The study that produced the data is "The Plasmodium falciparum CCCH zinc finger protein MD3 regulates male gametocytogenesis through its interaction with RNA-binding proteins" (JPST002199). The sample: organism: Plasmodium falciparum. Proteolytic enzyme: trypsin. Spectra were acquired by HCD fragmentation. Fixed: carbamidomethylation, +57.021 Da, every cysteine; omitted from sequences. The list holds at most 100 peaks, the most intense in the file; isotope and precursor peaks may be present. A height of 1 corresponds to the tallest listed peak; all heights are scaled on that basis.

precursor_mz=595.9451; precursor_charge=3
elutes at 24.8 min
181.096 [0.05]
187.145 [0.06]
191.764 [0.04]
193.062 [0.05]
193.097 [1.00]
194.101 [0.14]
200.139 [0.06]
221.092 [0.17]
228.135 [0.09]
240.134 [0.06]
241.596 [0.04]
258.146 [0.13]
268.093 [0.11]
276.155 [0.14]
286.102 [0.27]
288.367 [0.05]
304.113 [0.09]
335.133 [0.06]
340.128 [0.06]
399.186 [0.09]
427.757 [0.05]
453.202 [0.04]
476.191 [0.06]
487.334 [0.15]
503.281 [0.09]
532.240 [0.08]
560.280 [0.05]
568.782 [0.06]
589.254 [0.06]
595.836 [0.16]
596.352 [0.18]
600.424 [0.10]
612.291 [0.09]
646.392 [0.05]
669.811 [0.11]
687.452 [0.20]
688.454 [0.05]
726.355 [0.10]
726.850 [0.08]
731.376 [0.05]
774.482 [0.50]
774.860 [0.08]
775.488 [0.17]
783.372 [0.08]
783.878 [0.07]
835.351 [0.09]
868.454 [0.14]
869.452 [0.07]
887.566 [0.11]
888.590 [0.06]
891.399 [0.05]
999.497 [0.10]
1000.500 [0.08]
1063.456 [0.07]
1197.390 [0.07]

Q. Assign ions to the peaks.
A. 193.097 = a2, 194.101 = a2+i, 200.139 = internal NL-CO, 221.092 = b2, 228.135 = internal NL, 258.146 = y2-H2O, 276.155 = y2, 335.133 = b3, 340.128 = internal N(+0.98)SH, 503.281 = y4, 568.782 = y9^2, 612.291 = y10^2, 669.811 = y11^2, 726.355 = y12^2, 726.850 = y12^2+i, 774.860 = y13-NH3^2, 783.372 = y13^2, 783.878 = y13^2+i, 868.454 = y7, 869.452 = y7+i, 999.497 = y8, 1000.500 = y8+i

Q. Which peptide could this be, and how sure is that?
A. GYNLN(+0.98)SHMHVENIEK
Conf.: 98%
Runners-up: -

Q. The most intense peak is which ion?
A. You are looking at a2 at m/z 193.097, which corresponds to the first 2 residues (GY), charge 1+, minus CO.

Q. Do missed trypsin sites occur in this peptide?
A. Count: 0.